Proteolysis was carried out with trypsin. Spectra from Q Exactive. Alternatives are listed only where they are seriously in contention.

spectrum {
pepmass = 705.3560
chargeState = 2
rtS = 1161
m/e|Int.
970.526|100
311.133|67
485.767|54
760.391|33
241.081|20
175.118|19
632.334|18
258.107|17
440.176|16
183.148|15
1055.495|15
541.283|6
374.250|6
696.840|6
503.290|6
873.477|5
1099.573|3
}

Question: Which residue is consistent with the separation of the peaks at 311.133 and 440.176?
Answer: Gap: 129.043 | Match: glutamate (E) | Residue mass: 129.043

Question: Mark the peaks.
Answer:
175.118,y1+
374.250,y3+
503.290,y4+
632.334,y5+
760.391,y6+
873.477,y7+
970.526,y8+
485.767,y8++
1099.573,y9+
311.133,b3+
440.176,b4+
541.283,y9-H2O++
696.840,p-NH3++
258.107,internal-QE

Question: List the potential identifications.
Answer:
* (-17.03)-QAQEPIQEEAKR: 0.99

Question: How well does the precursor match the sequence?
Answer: The deviation from the calculated m/z of 705.3546 is +2.0 ppm.

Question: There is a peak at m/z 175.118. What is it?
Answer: The ion y1+ gives the peak at m/z 175.118; it corresponds to the last residue (R), charge 1+.